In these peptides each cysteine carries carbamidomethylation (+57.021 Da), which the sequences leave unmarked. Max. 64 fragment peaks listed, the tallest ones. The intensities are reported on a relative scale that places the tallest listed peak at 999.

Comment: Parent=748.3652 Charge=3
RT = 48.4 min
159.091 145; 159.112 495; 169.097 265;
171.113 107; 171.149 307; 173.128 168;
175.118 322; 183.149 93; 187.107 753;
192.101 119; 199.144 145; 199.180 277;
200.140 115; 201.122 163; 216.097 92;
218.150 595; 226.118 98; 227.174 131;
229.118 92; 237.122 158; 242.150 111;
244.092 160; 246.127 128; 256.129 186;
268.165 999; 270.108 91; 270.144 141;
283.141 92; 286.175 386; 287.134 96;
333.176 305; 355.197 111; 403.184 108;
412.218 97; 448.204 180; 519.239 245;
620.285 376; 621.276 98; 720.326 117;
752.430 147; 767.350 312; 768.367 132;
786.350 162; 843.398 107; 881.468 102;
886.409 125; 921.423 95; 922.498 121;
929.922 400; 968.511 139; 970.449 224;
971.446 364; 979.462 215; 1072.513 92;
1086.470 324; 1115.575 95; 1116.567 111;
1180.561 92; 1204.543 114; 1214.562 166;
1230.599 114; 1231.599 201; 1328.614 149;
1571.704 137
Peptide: VSVVSSIDQNKDGFFTADDAK (99%)
Elemental formula: C97H151N25O36
Precursor mass error: -0.7 ppm
Bonds covered: 16 of 20
From protein: Uncharacterized protein (PTTT1_LOCUS51642, A0A8J9SJA4)
Annotation:
218.15  y2
333.18  y3
448.20  y4
519.24  y5
620.29  y6
767.35  y7
971.45  y9
1086.47  y10
1214.56  y11
1328.61  y12
1571.70  y14
786.35  y14++
886.41  y16++
929.92  y17++
979.46  y18++
1072.51  y20++
187.11  b2
286.18  b3
200.14  y2-H2O
201.12  y2-NH3
720.33  y13-NH3++
921.42  y17-NH3++
970.45  y18-H2O++
169.10  b2-H2O
268.17  b3-H2O
159.11  a2
171.15  VV-CO internal
199.14  VV internal
216.10  DQ-CO internal
229.12  ID internal
244.09  DQ internal
403.18  SSID internal

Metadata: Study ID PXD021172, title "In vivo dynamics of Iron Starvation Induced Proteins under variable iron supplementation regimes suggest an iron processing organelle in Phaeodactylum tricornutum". Species of origin: Phaeodactylum tricornutum. Sample details: material: cells. The sample was digested using trypsin. Spectrometer: Q Exactive Plus.